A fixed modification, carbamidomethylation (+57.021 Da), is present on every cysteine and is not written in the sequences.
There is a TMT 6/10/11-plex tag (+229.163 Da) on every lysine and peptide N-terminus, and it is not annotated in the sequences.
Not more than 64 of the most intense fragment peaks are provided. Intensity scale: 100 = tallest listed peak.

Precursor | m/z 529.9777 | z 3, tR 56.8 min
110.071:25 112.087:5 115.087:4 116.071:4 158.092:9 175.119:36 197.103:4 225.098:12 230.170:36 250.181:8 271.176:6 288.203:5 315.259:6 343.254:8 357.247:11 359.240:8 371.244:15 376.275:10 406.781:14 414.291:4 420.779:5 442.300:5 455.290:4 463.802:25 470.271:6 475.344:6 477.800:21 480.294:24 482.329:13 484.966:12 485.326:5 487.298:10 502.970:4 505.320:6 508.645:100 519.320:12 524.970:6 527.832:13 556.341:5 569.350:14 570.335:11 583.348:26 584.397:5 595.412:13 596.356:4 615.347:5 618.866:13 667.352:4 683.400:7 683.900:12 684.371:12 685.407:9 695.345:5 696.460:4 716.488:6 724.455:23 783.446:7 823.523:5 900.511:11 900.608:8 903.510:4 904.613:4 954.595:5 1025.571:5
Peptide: LRLEVNM(ox)QALR (0.99)
Modified residues: oxidation on M7
Formula: C65[13C]4H123N20[15N]O19S
Calculated mass: 1586.9129 Da
Species: Drosophila melanogaster
Annotated peaks: 112.09 R-NH3 immonium | 158.09 y1-NH3 | 175.12 y1 | 230.17 cleaved tag | 250.18 b2 2+ | 271.18 y2-NH3 | 288.20 y2 | 315.26 a1 | 343.25 b1 | 359.24 y3 | 371.24 b4 2+ | 420.78 b5 2+ | 470.27 y4-NH3 | 477.80 b6 2+ | 482.33 b2-NH3 | 487.30 y4 | 508.65 precursor-CH4SO 3+ | 570.34 y5-CH4SO | 595.41 b3-NH3 | 615.35 b8 2+ | 724.46 b4-NH3 | 783.45 y7-CH4SO | 823.52 b5-NH3 | 954.60 b6 | 1025.57 y9-CH4SO

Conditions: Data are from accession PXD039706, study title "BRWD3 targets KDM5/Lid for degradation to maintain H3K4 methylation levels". Taxon: Drosophila melanogaster. The proteins had been digested by trypsin. The spectra come from Orbitrap Fusion, and fragmentation was by HCD.